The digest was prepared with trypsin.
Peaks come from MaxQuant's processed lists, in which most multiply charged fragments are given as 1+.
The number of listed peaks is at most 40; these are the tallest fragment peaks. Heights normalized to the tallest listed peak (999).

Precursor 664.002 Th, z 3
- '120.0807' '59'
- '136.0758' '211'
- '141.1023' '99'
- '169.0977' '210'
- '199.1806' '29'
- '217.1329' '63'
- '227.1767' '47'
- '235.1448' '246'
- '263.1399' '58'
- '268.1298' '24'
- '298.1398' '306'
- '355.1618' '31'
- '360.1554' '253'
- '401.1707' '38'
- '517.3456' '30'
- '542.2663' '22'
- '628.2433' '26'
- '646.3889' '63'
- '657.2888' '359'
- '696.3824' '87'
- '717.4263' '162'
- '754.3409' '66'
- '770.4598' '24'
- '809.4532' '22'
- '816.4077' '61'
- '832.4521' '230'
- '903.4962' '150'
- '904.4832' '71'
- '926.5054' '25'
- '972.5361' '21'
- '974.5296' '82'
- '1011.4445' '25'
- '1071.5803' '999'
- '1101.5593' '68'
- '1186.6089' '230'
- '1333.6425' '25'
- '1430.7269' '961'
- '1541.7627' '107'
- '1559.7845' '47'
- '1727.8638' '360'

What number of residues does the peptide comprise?
Peptide length = 18 residues.

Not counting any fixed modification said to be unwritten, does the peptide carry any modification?
None.

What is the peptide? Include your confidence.
VYPAEPFDPAADAETLRK (prob. 99%)

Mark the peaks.
  120.0807 Imm-F
  136.0758 Imm-Y
  141.1023 int(PA-CO)
  169.0977 int(PA)
  235.1448 a2
  263.1399 b2
  298.1398 int(PAE)
  355.1618 int(DPAA)
  360.1554 int(PFD)
  517.3456 y4
  542.2663 b5-H2O
  646.3889 y5
  657.2888 int(PAEPFD)
  717.4263 y6
  832.4521 y7
  903.4962 y8
  974.5296 y9
  1071.5803 y10
  1186.6089 y11
  1430.7269 y13
  1541.7627 y14-H2O
  1559.7845 y14
  1727.8638 y16

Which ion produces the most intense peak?
m/z 1071.5803 represents y10, namely the last 10 residues (PAADAETLRK), charge 1+.